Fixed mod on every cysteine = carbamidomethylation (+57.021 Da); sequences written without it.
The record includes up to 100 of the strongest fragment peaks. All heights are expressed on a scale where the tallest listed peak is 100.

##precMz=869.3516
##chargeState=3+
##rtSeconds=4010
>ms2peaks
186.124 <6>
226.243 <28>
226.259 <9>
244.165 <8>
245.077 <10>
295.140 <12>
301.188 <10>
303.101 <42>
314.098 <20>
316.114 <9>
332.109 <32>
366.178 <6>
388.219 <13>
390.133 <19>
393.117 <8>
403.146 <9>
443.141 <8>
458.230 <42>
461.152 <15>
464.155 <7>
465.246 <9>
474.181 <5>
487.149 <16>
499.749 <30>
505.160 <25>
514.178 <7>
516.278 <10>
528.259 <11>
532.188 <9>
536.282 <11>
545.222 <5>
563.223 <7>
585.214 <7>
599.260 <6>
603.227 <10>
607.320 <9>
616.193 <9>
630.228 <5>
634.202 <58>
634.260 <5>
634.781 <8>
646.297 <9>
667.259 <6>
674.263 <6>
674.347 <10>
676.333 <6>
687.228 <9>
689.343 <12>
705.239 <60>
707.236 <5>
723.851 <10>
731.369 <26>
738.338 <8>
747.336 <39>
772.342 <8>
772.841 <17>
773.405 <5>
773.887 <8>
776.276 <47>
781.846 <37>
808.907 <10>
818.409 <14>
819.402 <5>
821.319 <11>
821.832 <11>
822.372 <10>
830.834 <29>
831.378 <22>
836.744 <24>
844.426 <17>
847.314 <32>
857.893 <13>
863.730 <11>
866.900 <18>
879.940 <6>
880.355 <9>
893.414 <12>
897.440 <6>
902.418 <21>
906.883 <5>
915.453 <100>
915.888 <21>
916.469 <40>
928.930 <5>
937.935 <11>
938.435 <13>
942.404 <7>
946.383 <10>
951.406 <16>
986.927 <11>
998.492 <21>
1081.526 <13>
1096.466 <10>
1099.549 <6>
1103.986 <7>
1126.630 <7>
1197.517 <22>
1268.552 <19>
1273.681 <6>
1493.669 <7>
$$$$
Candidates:
- [+42.0106]-MESDEAAAVS[+79.9663]PQATT[+79.9663]PSGGTGASGPK (0.99)
Mods: acetylation on the N-terminus, phosphorylation on S10 and phosphorylation on T15
Calculated mass: 2605.0292 Da
Mass error: +1.4 ppm
Cleavages seen: 19 of 25
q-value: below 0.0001
Measured neutral mass: 2605.033 Da
Peaks accounted for:
mz,ion
244.165,y(2)
245.077,internal DE
301.188,y(3)
303.101,b(2)
314.098,internal ESD-H2O
316.114,internal DEA
332.109,internal ESD
388.219,y(4)
390.133,b(3)
393.117,internal S[+79.9663]PQ
403.146,internal SDEA
458.230,y(11)(2+)
461.152,internal ESDE
464.155,internal S[+79.9663]PQA
487.149,b(4)-H2O
499.749,y(12)-H3PO4(2+)
505.160,b(4)
516.278,y(6)
599.260,y(13)(2+)
616.193,b(5)-H2O
634.202,b(5)
634.781,y(14)(2+)
674.347,y(8)
687.228,b(6)-H2O
705.239,b(6)
731.369,y(9)
747.336,y(16)(2+)
776.276,b(7)
781.846,y(17)-H3PO4(2+)
821.832,y(17)-H2O(2+)
830.834,y(17)(2+)
831.378,y(18)-H3PO4(2+)
847.314,b(8)
866.900,y(19)-H3PO4(2+)
897.440,y(11)-H2O
902.418,y(20)-H3PO4(2+)
906.883,y(19)-H2O(2+)
915.453,y(11)
915.888,y(19)(2+)
937.935,y(21)-H3PO4(2+)
938.435,y(21)-H3PO4(2+) isotope
942.404,y(20)-H2O(2+)
946.383,b(9)
951.406,y(20)(2+)
986.927,y(21)(2+)
998.492,y(12)-H3PO4
1096.466,y(12)
1197.517,y(13)
1268.552,y(14)
1493.669,y(16)

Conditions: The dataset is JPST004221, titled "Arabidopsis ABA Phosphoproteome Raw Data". Organism: Arabidopsis thaliana. Conditions of this sample: strain: Col-0; genotype: wild type; material: root; treatment: abscisic acid (ABA); dose: 50 µM; time: 0 min; extract: phosphopeptide enrichment (HAMMOC). For digestion, trypsin was used. The peptide ions were fragmented by HCD; the mass spectrometer was Q Exactive.